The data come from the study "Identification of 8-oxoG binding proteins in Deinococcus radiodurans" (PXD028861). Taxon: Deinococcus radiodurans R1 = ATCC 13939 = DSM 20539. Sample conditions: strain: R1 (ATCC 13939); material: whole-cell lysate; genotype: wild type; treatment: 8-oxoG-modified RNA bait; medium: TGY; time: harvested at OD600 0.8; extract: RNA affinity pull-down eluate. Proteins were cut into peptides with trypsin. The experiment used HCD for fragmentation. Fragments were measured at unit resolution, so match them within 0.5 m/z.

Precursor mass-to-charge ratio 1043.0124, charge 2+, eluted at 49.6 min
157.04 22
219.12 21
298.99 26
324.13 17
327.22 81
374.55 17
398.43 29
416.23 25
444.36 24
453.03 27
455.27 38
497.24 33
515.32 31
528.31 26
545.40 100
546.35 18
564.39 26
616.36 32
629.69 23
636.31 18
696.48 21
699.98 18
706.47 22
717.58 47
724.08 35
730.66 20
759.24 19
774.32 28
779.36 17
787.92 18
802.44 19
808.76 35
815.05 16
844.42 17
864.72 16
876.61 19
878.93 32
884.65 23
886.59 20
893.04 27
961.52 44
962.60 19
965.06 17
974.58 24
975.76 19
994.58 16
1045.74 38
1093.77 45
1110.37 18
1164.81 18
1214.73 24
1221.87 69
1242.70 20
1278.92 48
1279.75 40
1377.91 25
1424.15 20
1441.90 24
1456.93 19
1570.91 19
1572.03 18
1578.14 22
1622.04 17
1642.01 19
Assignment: VSGTVAEYGGATQM(+15.99)TAPTVTK
How sure: 99%
Formula: C88H145N23O33S
Calculated mass: 2084.0096 Da
Intensity explained: 39%
Bond coverage: 10 of 20
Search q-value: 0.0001
Protein match: Extracellular nuclease, putative (DR_B0067, Q9RZQ3)
Residues: 321-341
Organism: Deinococcus radiodurans
Order not shown by the fragments: V1-V5, T12-M14, P17-K21
Assignments: 545.40 y5 | 616.36 y6 | 717.58 y7 | 1093.77 y10 | 1164.81 y11 | 1221.87 y12 | 1278.92 y13 | 1441.90 y14 | 1570.91 y15 | 1642.01 y16 | 444.36 b5 | 515.32 b6 | 327.22 b4-H2O | 864.72 y8 or b9 | 974.58 b11-H2O or y9-H2O | 546.35 y5 isotope | 1279.75 y13 isotope | 1572.03 y15 isotope